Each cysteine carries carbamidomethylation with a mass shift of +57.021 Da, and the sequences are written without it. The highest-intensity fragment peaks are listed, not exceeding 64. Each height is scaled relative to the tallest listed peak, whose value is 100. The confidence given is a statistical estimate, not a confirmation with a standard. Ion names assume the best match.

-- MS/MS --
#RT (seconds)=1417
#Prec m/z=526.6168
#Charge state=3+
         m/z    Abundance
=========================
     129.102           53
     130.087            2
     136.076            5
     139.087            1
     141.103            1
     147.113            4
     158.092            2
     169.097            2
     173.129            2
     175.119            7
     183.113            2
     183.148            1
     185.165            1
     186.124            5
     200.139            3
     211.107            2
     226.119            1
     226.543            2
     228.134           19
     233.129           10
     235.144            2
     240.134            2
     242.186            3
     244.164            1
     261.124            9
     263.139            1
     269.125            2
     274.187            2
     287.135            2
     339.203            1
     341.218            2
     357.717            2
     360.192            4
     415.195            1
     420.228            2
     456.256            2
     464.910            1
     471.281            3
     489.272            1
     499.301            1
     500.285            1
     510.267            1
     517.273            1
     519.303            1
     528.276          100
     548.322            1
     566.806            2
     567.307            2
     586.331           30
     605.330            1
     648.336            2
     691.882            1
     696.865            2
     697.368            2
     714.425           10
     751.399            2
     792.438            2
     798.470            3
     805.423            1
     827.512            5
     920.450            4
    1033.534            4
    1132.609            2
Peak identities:
b5-NH3: 528.276
y1-H2O: 129.102
b2: 186.124
Y immonium: 136.076
int(PYV): 360.192
y8: 1033.534
y7: 920.450
y1: 147.113
y2-H2O: 242.186
y11^2+ isotope: 697.368
y9: 1132.609
y1-NH3: 130.087
y11^2+: 696.865
b2-NH3: 169.097
y9^2+ isotope: 567.307
y9^2+: 566.806
y10^2+: 648.336
y3: 420.228
y8^2+: 517.273
y6: 805.423
y11^3+: 464.910
y4: 548.322
Best candidate: GKPYVIDQEKCIK
Confidence: almost certain
PTMs: only the fixed ones
Elemental formula: C70H116N18O21S
Calculated monoisotopic mass: 1576.8283 Da
Share of listed intensity explained: 58%
Source protein: NADH:ubiquinone oxidoreductase, NADH-binding (51 kD) subunit (Ferpe_0861, H9UBT2)
Position in protein: 605-617
Taxon: Fervidobacterium pennivorans
Measured neutral mass: 1576.829 Da
Residues whose order the peaks leave open: G1-K2, Q8-E9, C11-I12

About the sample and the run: The sample originates from Fervidobacterium pennivorans DSM 9078. Proteins were extracted by bead-beating, briefly run into SDS-PAGE as a single band, alkylated and digested with trypsin. Peptides were analysed on an Orbitrap Exploris 480 in data-dependent mode and quantified by spectral counting. Conditions of this sample: strain: DSM 9078; genome: CP003260. Digestion of the proteins employed trypsin. The mass spectrometer used for acquisition was Orbitrap Exploris 480.